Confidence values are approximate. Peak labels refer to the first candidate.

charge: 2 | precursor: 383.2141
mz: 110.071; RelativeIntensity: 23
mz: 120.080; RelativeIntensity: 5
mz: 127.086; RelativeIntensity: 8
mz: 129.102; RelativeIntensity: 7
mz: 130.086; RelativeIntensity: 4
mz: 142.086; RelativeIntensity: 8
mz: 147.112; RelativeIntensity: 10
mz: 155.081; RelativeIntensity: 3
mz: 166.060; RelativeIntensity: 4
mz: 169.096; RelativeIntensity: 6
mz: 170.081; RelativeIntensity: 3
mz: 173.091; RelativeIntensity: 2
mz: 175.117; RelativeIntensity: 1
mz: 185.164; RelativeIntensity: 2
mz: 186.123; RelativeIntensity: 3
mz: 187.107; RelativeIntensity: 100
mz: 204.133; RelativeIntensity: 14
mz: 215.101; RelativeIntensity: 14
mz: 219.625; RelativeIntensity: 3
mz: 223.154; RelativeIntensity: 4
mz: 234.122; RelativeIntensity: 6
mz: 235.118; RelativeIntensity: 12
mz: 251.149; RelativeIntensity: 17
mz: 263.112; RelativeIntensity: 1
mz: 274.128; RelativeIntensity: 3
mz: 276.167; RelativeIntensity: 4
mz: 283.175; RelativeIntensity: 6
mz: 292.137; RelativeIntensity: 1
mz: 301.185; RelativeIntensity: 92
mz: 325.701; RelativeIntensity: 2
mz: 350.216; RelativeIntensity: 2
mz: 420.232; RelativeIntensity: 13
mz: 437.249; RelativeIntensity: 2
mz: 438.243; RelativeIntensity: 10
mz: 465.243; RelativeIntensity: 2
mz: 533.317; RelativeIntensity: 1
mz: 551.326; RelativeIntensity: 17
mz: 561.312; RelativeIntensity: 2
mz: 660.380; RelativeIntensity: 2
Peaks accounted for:
* 110.071 = immonium H
* 127.086 = int PG-CO
* 129.102 = y1-H2O
* 130.086 = y1-NH3
* 147.112 = y1
* 155.081 = int PG
* 186.123 = y2-H2O
* 187.107 = a2
* 204.133 = y2
* 215.101 = b2
* 219.625 = y4^2
* 223.154 = int LH-CO
* 235.118 = int HP
* 251.149 = int LH
* 276.167 = y5^2
* 283.175 = y3-H2O
* 292.137 = int HPG
* 301.185 = y3
* 325.701 = y6^2
* 350.216 = int VLH
* 420.232 = y4-H2O
* 437.249 = a4
* 438.243 = y4
* 465.243 = b4
* 551.326 = y5
Candidates:
* DVLHPGK	99%
Mods: none; Elemental formula: C34H56N10O10; Calculated monoisotopic mass: 764.4181 Da; Bonds covered: 6 of 6; From protein: Small ribosomal subunit protein eS24 (RPS24, P62847); Residues: 26-32; Protein's organism: Homo sapiens; Peptide ends: one end was not made by the enzyme

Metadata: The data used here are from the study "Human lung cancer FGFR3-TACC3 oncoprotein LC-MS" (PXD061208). The biological material was derived from Homo sapiens. Sample conditions: strain: A549; material: cell lysate immunoprecipitate; extract: anti-FLAG immunoprecipitation. The proteins underwent trypsin digestion. Setup: Orbitrap Exploris 480, HCD.